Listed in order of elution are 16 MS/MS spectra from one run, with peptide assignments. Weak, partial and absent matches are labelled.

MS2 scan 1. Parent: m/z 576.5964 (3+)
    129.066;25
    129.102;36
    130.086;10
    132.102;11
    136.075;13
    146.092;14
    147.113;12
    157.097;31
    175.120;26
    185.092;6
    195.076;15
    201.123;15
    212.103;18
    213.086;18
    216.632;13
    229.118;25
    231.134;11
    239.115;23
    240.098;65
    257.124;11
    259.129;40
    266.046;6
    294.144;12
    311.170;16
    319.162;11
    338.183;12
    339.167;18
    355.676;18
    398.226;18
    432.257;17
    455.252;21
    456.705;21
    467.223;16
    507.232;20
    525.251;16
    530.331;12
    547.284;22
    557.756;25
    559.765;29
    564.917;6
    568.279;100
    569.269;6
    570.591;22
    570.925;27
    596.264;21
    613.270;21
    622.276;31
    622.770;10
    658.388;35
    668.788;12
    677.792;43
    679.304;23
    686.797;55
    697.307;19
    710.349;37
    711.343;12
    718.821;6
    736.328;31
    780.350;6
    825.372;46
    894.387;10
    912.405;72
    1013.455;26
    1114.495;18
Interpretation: RELEATDSDYDREK at M+1
Match confidence: medium, 80%
Fragment annotation: 912.41 -> y7; 825.37 -> y6; 259.13 -> y2-NH3; 710.35 -> y5; 129.10 -> y1-H2O; 570.93 -> p-NH3 3+ isotope; 570.59 -> p-NH3 3+; 547.28 -> y4; 456.71 -> y7 2+; 355.68 -> y5 2+; 432.26 -> y3; 136.08 -> immonium Y; 216.63 -> y3 2+; 147.11 -> y1; 894.39 -> y7-H2O; 130.09 -> y1-NH3

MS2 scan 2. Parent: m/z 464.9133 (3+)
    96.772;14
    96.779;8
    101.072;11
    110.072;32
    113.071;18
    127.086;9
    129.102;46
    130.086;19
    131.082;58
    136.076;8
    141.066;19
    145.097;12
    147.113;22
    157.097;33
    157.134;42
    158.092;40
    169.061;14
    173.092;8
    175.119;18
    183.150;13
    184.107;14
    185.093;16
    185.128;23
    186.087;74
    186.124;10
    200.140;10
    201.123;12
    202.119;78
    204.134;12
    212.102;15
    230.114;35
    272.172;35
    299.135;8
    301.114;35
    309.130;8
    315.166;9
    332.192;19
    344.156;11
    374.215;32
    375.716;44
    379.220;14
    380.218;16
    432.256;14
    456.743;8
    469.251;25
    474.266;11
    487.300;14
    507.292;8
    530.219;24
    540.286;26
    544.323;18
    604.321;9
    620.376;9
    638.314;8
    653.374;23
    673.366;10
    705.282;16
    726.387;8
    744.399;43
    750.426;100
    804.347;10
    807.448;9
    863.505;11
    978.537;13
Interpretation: [Carbamidomethyl]-TANADLPLAHGQK
Match confidence: medium, 70%
Fragment annotation: 750.43 -> y7; 202.12 -> a2; 186.09 -> AN internal; 131.08 -> a1; 129.10 -> y1-H2O; 375.72 -> y7 2+; 157.13 -> LA-CO internal; 158.09 -> AN-CO internal; 230.11 -> b2; 301.11 -> NAD internal; 110.07 -> immonium H; 540.29 -> y5; 469.25 -> y4; 530.22 -> b5; 653.37 -> y6; 185.13 -> LA internal; 147.11 -> y1; 130.09 -> y1-NH3; 332.19 -> y3; 212.10 -> b2-H2O; 432.26 -> y8 2+; 978.54 -> y9; 344.16 -> b3; 863.51 -> y8; 101.07 -> immonium Q; 315.17 -> y3-NH3; 604.32 -> PLAHGQ internal

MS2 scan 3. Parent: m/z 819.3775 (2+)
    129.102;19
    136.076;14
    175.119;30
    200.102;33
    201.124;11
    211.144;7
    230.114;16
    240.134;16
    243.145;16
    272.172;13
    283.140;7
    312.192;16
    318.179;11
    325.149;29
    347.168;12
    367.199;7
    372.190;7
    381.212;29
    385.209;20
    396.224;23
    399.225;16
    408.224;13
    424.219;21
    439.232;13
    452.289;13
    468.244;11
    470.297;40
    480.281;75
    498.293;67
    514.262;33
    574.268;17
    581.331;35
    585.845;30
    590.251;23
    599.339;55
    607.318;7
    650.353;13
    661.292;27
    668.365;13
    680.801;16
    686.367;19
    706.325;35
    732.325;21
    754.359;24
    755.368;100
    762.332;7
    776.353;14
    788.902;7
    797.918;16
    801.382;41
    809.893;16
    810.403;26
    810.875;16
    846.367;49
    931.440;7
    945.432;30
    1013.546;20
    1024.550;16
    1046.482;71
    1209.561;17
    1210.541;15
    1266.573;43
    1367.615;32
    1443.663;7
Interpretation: AAGATGYTVNAAGGEGS[Formyl]R
Match confidence: fairly high, 85%
Chemical formula: C66H104N22O27
Backbone bonds with an ion: 12 of 17
Fragment annotation: 1046.48 -> y11; 846.37 -> y9; 1266.57 -> y13; 200.10 -> b3; 1367.62 -> y14; 945.43 -> y10; 175.12 -> y1; 661.29 -> y7; 590.25 -> y6; 732.33 -> y8; 574.27 -> b7-H2O; 1209.56 -> y12; 810.88 -> p-NH3 2+; 230.11 -> GAT internal; 136.08 -> immonium Y; 347.17 -> y3; 372.19 -> b5

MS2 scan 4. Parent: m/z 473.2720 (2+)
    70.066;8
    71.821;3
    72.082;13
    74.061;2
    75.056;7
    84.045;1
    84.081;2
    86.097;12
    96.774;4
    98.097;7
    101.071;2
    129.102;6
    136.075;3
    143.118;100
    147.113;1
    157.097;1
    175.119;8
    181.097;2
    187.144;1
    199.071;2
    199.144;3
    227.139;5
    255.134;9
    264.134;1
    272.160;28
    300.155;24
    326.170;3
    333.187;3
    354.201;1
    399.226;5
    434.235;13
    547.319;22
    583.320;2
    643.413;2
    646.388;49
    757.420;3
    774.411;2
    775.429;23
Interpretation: [Carbamidomethyl]-IEVLTGTR
Match confidence: fairly high, 85%
Chemical formula: C40H72N12O14
Backbone bonds with an ion: 6 of 7
Fragment annotation: 143.12 -> a1; 646.39 -> y6; 272.16 -> a2; 300.16 -> b2; 775.43 -> y7; 547.32 -> y5; 72.08 -> immonium V; 434.24 -> y4; 86.10 -> immonium L/I; 175.12 -> y1; 399.23 -> b3; 757.42 -> y7-H2O; 333.19 -> y3; 74.06 -> immonium T; 84.05 -> immonium E-H2O

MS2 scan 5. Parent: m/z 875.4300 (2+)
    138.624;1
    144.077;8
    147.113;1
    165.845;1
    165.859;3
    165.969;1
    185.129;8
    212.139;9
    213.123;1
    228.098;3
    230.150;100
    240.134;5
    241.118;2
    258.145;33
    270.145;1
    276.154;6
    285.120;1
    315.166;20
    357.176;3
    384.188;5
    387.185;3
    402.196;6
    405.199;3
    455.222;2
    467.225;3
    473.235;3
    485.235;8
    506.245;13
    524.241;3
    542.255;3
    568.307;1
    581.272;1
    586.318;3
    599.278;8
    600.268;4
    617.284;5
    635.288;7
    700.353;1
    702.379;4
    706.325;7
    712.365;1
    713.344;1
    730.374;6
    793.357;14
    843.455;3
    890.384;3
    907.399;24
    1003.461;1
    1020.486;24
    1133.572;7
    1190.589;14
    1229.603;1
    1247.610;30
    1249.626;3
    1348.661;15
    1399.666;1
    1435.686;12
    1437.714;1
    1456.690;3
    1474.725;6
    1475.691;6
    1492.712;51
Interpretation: [Carbamidomethyl]-SIGSTGGLLNSAETEEK
Match confidence: very low, 30%
Fragment annotation: 230.15 -> a2; 1492.71 -> y15; 258.15 -> b2; 1247.61 -> y12; 907.40 -> y8; 1020.49 -> y9; 315.17 -> b3; 1348.66 -> y13; 1190.59 -> y11; 793.36 -> y7; 506.25 -> y4; 1435.69 -> y14; 485.24 -> b5-H2O; 599.28 -> b7-H2O; 635.29 -> y5; 706.33 -> y6; 1133.57 -> y10; 730.37 -> b8; 402.20 -> b4; 1475.69 -> y15-NH3; 276.15 -> y2; 240.13 -> b2-H2O; 617.28 -> b7; 384.19 -> b4-H2O; 702.38 -> a8; 405.20 -> y3; 542.26 -> b6-H2O; 1456.69 -> b15-H2O; 843.46 -> b9; 387.19 -> y3-H2O; 147.11 -> y1; 1229.60 -> y12-H2O; 712.37 -> b8-H2O; 1003.46 -> y9-NH3

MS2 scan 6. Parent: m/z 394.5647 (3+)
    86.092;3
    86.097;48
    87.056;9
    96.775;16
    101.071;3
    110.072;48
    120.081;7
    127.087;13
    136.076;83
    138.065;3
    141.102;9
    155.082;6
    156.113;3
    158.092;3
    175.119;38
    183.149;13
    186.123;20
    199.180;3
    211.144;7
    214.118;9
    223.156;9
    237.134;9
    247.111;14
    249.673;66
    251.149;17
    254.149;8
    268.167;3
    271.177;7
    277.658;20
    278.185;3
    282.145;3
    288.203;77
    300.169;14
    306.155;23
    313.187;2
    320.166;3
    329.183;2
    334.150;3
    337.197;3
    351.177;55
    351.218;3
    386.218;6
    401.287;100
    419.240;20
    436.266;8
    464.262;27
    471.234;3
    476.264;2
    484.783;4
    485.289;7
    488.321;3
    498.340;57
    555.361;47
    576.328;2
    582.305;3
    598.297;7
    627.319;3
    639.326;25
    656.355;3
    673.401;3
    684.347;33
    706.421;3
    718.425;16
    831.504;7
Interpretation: [Carbamidomethyl]-GVHLYGPLLR
Match confidence: medium, 75%
Fragment annotation: 401.29 -> y3; 136.08 -> immonium Y; 288.20 -> y2; 249.67 -> y4 2+; 498.34 -> y4; 351.18 -> b3; 110.07 -> immonium H; 86.10 -> immonium L/I; 555.36 -> y5; 175.12 -> y1; 684.35 -> b6; 464.26 -> b4; 186.12 -> a2; 251.15 -> HL internal; 718.43 -> y6; 127.09 -> GP-CO internal; 183.15 -> PL-CO internal; 214.12 -> b2; 87.06 -> a1; 223.16 -> HL-CO internal; 237.13 -> VH internal; 436.27 -> a4; 271.18 -> y2-NH3; 831.50 -> y7; 211.14 -> PL internal; 155.08 -> GP internal; 484.78 -> y8 2+; 471.23 -> HLYG internal; 158.09 -> y1-NH3; 278.19 -> y5 2+; 268.17 -> GPL internal; 656.36 -> a6; 627.32 -> b5

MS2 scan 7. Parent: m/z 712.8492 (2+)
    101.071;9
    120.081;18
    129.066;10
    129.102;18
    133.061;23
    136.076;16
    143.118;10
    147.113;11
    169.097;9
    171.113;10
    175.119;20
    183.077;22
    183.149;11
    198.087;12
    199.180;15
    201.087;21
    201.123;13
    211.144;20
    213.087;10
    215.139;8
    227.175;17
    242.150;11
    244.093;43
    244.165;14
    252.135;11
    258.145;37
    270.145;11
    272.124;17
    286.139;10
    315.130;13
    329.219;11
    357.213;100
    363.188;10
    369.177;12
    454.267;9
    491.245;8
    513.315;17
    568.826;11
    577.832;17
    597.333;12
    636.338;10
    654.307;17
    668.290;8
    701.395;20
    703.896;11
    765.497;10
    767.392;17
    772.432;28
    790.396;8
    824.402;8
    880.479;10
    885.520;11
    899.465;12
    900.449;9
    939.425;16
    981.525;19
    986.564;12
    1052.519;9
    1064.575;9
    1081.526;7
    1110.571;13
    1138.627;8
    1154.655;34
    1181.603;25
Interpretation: N[Deamidated]QAETLIYQSEK
Match confidence: low, 55%
Also possible: NQ[Deamidated]AETLIYQSEK (low, 45%)
The site of the modification is ambiguous.
Fragment annotation, assuming the first: 244.09 -> b2; 258.15 -> y2-H2O; 1181.60 -> y10; 981.53 -> y8; 129.10 -> y1-H2O; 767.39 -> y6; 654.31 -> y5; 136.08 -> immonium Y; 1110.57 -> y9; 315.13 -> b3; 147.11 -> y1; 880.48 -> y7; 363.19 -> y3; 101.07 -> immonium Q; 491.25 -> y4

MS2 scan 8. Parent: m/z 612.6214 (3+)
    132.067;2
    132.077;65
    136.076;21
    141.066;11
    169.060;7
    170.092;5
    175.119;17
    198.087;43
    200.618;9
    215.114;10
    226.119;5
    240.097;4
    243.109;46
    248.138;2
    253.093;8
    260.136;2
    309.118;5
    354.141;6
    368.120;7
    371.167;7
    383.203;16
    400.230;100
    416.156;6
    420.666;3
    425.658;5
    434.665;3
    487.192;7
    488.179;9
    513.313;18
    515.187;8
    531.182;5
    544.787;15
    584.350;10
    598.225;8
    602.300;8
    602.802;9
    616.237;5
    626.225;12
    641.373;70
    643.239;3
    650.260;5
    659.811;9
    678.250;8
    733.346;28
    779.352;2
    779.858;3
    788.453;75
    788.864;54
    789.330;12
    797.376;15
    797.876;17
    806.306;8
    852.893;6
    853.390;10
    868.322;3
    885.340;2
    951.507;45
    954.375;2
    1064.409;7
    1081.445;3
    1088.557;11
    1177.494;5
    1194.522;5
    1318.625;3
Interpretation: [Carbamidomethyl]-GQQFDDHYFGAIPQR
Match confidence: medium, 65%
Fragment annotation: 400.23 -> y3; 641.37 -> y6; 788.86 -> y13-NH3 2+; 243.11 -> b2; 951.51 -> y8; 733.35 -> y12 2+; 136.08 -> immonium Y; 513.31 -> y4; 175.12 -> y1; 797.88 -> y13 2+ isotope; 383.20 -> y3-NH3; 797.38 -> y13 2+; 544.79 -> y9 2+; 1088.56 -> y9; 853.39 -> y14-NH3 2+ isotope; 215.11 -> a2; 584.35 -> y5; 602.80 -> y10 2+ isotope; 659.81 -> y11 2+; 200.62 -> y3 2+; 602.30 -> y10 2+; 253.09 -> DH internal; 515.19 -> FDDH internal; 371.17 -> b3; 368.12 -> DDH internal; 852.89 -> y14-NH3 2+; 354.14 -> b3-NH3; 416.16 -> DHY internal; 226.12 -> PQ internal; 616.24 -> b5-NH3; 531.18 -> DDHY internal; 1318.63 -> y11; 868.32 -> b7-NH3; 434.67 -> b7-NH3 2+; 885.34 -> b7

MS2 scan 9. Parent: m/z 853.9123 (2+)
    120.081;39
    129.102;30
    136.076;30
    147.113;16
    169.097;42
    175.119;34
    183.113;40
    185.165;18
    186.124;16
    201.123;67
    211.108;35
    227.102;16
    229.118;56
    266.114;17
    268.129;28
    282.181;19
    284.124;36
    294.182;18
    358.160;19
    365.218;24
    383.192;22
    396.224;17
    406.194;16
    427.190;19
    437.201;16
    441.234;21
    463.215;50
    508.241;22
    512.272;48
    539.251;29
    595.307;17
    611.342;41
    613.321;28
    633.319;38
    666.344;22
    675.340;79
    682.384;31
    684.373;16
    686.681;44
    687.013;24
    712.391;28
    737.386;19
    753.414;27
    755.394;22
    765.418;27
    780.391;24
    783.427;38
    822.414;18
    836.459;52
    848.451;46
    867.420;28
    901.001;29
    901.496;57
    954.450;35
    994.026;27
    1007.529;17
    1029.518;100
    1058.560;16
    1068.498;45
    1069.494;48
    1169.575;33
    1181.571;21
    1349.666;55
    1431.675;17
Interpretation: EVEPALNSSFGLGSK[Carbamidomethyl]D
Match confidence: low, 50%
Also possible: EVEPALNSSFGLGSKD[Carbamidomethyl] (very low, 25%)
The site of the modification is ambiguous.
Fragment annotation, assuming the first: 675.34 -> y13 2+; 201.12 -> a2; 229.12 -> b2; 1349.67 -> y13; 463.22 -> y4; 1069.49 -> y10 isotope; 1068.50 -> y10; 120.08 -> immonium F; 633.32 -> y6; 954.45 -> y9; 211.11 -> b2-H2O; 867.42 -> y8; 780.39 -> y7; 508.24 -> b5-H2O; 1181.57 -> y11; 358.16 -> b3; 282.18 -> PAL internal; 396.22 -> PALN internal; 406.19 -> y3; 437.20 -> b4-H2O

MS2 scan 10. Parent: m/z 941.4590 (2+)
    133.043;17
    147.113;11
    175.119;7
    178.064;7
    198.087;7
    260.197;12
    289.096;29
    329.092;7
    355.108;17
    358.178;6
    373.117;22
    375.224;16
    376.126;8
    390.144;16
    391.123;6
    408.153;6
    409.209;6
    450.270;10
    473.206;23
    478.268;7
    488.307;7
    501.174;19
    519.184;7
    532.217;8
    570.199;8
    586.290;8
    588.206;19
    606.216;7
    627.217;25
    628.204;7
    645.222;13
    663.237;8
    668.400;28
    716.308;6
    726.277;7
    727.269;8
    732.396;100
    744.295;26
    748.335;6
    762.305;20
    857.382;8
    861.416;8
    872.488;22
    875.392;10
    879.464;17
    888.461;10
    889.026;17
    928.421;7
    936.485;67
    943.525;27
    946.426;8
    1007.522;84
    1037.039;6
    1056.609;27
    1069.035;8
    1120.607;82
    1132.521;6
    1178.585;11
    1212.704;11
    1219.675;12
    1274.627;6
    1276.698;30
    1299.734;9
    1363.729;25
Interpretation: ETC[Carbamidomethyl]QSGVIAGFPMIDVR at M+2
Match confidence: high, 99%
Chemical formula: C80H130N22O26S2
Backbone bonds with an ion: 8 of 16
Fragment annotation: 744.30 -> b7-H2O; 373.12 -> b3-H2O; 762.31 -> b7; 588.21 -> b5-H2O; 501.17 -> b4-H2O; 133.04 -> immonium C(cam); 645.22 -> b6-H2O; 875.39 -> b8; 857.38 -> b8-H2O; 663.24 -> b6; 946.43 -> b9; 606.22 -> b5; 519.18 -> b4; 175.12 -> y1; 928.42 -> b9-H2O; 391.12 -> b3

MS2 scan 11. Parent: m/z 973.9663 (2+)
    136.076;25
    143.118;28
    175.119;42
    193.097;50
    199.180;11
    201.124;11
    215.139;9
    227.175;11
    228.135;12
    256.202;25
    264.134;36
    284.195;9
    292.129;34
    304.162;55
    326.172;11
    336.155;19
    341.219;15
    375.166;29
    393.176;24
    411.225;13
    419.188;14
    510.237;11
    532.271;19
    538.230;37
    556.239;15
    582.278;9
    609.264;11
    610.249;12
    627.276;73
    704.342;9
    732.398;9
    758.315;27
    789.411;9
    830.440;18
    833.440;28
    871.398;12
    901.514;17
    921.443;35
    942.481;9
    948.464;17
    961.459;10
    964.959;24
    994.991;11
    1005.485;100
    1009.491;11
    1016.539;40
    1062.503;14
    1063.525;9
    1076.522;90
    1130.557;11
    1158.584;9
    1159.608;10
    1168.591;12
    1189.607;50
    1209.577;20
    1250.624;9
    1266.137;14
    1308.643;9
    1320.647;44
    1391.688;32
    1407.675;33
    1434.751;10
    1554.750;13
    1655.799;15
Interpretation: [Carbamidomethyl]-YATYAMLAGDTSILDER
Match confidence: medium, 65%
Fragment annotation: 1005.49 -> y9; 1076.52 -> y10; 627.28 -> b5; 304.16 -> y2; 1189.61 -> y11; 193.10 -> a1; 1320.65 -> y12; 175.12 -> y1; 538.23 -> b4-H2O; 264.13 -> a2; 292.13 -> b2; 1391.69 -> y13; 375.17 -> b3-H2O; 833.44 -> y7; 758.32 -> b6; 136.08 -> immonium Y; 964.96 -> p-H2O 2+; 393.18 -> b3; 532.27 -> y4; 336.16 -> ATY internal; 948.46 -> y8; 1655.80 -> y15; 556.24 -> b4; 419.19 -> y3; 1554.75 -> y14; 871.40 -> b7; 609.26 -> b5-H2O; 199.18 -> IL-CO internal; 201.12 -> SI internal; 227.18 -> IL internal

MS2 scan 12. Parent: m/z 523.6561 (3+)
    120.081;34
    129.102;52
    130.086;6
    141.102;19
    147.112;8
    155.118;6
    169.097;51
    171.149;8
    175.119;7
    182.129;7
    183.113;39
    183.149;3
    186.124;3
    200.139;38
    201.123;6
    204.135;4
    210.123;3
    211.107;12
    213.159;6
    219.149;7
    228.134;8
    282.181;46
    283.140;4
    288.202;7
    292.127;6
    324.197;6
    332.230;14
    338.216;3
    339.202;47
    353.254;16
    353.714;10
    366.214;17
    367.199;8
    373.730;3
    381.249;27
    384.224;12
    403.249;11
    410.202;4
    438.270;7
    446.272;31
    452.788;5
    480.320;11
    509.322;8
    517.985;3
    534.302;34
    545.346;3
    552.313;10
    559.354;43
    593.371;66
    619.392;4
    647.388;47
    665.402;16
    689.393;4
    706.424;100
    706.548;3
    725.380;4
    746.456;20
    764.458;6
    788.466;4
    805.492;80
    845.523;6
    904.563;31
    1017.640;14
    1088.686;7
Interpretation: QVGVPALVVFLNK[Carbamidomethyl]K
Match confidence: medium, 75%
Fragment annotation: 706.42 -> y5; 805.49 -> y6; 593.37 -> y10 2+; 129.10 -> y1-H2O; 169.10 -> PA internal; 647.39 -> b7-H2O; 282.18 -> PAL internal; 559.35 -> y4; 200.14 -> a2; 534.30 -> b6-H2O; 120.08 -> immonium F; 904.56 -> y7; 446.27 -> y3; 381.25 -> VPAL internal; 746.46 -> b8-H2O; 141.10 -> PA-CO internal; 366.21 -> b4-H2O; 665.40 -> b7; 1017.64 -> y8; 332.23 -> y2; 384.22 -> b4; 211.11 -> b2-NH3; 480.32 -> PALVV internal; 403.25 -> y6 2+; 552.31 -> b6; 353.71 -> y5 2+; 147.11 -> y1; 228.13 -> b2; 367.20 -> b4-NH3; 509.32 -> y8 2+; 1088.69 -> y9; 130.09 -> y1-NH3; 764.46 -> b8; 213.16 -> LV internal; 845.52 -> b9-H2O; 452.79 -> y7 2+; 689.39 -> y5-NH3; 788.47 -> y6-NH3; 517.99 -> p-NH3 3+; 210.12 -> b2-H2O

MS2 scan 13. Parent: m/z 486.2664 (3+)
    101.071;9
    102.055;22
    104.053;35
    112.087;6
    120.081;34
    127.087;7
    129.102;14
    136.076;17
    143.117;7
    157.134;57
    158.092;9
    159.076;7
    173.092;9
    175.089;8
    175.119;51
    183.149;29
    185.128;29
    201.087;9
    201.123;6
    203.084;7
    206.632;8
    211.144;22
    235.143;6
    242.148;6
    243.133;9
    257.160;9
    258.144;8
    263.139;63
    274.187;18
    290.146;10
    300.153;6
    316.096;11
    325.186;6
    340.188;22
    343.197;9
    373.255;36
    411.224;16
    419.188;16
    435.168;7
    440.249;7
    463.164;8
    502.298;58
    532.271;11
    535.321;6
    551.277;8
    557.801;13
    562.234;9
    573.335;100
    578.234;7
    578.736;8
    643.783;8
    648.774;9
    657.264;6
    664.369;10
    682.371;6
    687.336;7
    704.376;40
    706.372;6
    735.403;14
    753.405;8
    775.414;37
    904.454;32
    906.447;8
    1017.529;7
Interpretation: not identified

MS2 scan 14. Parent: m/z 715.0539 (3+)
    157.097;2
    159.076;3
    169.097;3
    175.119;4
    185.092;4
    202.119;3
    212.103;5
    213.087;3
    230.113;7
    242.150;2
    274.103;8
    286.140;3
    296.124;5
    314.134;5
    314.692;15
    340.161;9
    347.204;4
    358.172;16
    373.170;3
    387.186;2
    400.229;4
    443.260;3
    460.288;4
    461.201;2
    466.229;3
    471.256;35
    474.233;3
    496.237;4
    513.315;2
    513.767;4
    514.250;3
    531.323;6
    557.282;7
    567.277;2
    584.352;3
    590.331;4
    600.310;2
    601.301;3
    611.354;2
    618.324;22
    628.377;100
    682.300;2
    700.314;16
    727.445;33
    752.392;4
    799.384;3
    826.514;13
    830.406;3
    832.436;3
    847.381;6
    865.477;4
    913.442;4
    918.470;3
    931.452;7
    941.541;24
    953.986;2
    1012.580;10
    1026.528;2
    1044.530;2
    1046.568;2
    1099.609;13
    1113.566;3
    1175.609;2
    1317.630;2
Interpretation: [Carbamidomethyl]-ATQIFPDTLSADVVPALTAR
Match confidence: medium, 70%
Fragment annotation: 628.38 -> y6; 471.26 -> b4; 727.45 -> y7; 941.54 -> y9; 618.32 -> b5; 358.17 -> b3; 314.69 -> y6 2+; 1099.61 -> y11; 826.51 -> y8; 1012.58 -> y10; 340.16 -> b3-H2O; 274.10 -> SAD internal; 931.45 -> b8; 230.11 -> b2; 531.32 -> y5; 212.10 -> b2-H2O; 296.12 -> PDT-H2O internal; 314.13 -> PDT internal; 175.12 -> y1; 913.44 -> b8-H2O; 347.20 -> y3; 590.33 -> a5; 460.29 -> y4; 185.09 -> PD-CO internal; 443.26 -> y4-NH3; 169.10 -> PA internal; 213.09 -> PD internal; 373.17 -> SADV internal; 601.30 -> b5-NH3; 159.08 -> SA internal; 514.25 -> PDTLS internal; 286.14 -> ADV internal; 1113.57 -> b10-H2O; 830.41 -> b7; 202.12 -> a2; 1026.53 -> b9-H2O; 242.15 -> QI internal; 611.35 -> y6-NH3; 461.20 -> FPDT internal; 600.31 -> b5-H2O; 513.32 -> y5-H2O; 387.19 -> LSAD internal; 1317.63 -> b12; 1044.53 -> b9

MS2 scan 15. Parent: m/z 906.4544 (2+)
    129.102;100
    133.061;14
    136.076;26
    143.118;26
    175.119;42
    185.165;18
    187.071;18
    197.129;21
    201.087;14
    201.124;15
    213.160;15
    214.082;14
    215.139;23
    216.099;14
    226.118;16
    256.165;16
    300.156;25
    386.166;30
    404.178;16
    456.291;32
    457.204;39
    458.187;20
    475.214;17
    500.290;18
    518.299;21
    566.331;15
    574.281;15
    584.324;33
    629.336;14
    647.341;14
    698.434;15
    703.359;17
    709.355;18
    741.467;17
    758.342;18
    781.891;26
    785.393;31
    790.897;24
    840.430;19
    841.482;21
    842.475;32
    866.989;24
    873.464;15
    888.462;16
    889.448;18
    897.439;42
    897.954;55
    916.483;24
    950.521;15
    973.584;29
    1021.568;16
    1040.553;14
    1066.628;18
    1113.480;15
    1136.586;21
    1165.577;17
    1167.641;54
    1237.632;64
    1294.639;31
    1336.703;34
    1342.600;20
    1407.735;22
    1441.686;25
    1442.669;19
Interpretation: no confident match

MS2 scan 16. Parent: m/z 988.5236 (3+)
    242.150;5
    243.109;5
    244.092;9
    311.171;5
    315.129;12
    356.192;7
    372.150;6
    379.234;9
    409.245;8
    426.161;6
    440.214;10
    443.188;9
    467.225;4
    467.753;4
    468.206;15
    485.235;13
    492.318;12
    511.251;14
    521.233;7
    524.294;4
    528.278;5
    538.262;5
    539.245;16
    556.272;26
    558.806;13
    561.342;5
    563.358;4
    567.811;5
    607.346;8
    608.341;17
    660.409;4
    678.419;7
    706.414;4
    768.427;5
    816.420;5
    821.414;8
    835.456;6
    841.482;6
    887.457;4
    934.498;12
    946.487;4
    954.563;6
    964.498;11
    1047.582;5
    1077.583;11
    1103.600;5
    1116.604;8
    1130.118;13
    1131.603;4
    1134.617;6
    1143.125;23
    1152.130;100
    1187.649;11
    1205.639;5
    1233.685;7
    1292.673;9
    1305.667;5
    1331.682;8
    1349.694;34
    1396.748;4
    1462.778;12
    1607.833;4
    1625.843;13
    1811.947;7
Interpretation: LGANEAPPAIISMYLGSQLEDVFRQIK at M+3
Match confidence: low, 45%
Also possible: LGANEAPPAIISMYLGSQLEDVFRQ[Deamidated]IK at M+2 (very low, 30%); LGANEAPPAIISMYLGSQ[Deamidated]LEDVFRQIK at M+2 (very low, 15%)
Either deamidation, or the instrument picked a heavier isotope.
Fragment annotation, assuming the first: 556.27 -> b6; 539.25 -> b6-NH3; 468.21 -> b5-NH3; 485.24 -> b5; 934.50 -> b10; 1116.60 -> b12-H2O; 821.41 -> b9; 356.19 -> b4; 1134.62 -> b12; 538.26 -> b6-H2O; 242.15 -> b3; 528.28 -> a6; 1047.58 -> b11; 467.23 -> b5-H2O

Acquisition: Proteins were digested with trypsin. The peptide ions were fragmented by HCD; the mass spectrometer was Q Exactive.